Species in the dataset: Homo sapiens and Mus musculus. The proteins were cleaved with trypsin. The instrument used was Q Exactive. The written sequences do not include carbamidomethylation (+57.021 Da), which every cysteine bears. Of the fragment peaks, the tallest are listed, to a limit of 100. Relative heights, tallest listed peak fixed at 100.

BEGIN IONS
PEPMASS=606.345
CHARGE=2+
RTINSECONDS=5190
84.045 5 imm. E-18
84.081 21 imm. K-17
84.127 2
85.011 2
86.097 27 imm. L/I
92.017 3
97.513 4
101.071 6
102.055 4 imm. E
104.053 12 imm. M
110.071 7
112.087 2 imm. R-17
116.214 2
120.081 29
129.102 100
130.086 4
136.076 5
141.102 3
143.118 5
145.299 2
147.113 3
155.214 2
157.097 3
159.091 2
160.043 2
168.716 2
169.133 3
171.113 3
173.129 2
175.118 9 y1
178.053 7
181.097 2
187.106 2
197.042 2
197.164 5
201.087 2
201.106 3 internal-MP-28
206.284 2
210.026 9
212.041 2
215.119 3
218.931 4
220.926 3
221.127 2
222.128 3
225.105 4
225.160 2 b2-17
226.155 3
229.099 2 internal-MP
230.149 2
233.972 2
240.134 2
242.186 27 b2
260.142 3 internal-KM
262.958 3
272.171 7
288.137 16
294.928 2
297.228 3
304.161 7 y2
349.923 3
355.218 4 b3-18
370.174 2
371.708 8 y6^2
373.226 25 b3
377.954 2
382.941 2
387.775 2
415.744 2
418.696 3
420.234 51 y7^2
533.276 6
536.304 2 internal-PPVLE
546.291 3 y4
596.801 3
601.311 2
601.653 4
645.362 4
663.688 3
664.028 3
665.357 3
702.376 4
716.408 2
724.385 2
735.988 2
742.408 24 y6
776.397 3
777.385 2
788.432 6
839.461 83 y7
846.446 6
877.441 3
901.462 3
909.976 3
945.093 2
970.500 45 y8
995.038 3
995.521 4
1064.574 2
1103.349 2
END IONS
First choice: LKMPPVLEER 0.99
Formula: C54H94N14O15S
Monoisotopic mass: 1210.6744 Da
Intensity explained: 49%
Bond coverage: 6 of 9
Neutral mass: 1210.675 Da
Residues the ladder does not order: L1-K2, P5-V6, L7-E8